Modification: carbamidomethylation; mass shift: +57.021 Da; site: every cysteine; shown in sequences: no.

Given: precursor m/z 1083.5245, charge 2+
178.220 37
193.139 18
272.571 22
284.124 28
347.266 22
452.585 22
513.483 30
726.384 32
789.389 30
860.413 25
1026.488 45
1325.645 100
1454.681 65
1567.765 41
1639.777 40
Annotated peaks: {"y14+": 1325.645, "y15+": 1454.681, "y11+": 1026.488, "y16+": 1567.765, "y8+": 726.384, "b3+": 284.124}
Likeliest peptide: GPELMAIEGLENGEGPATAGPR, 90%
Elemental formula: C91H148N26O33S; Calculated monoisotopic mass: 2165.0423 Da; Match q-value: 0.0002; Protein's organism: Homo sapiens; Measured neutral mass: 2165.034 Da; Order not fixed by the main ion series: G1-E3, L4-A6, G9-E11, N12-E14, G15-R22

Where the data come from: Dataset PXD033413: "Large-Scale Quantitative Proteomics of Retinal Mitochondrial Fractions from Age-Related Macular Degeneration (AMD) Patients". Organism of origin: Homo sapiens. Recorded for this sample: material: retinal pigment epithelium, organelle-enriched fraction; clinical group: no AMD (Minnesota Grading System stage 1). The protease used was trypsin. Note that the instrument was Orbitrap Fusion Lumos.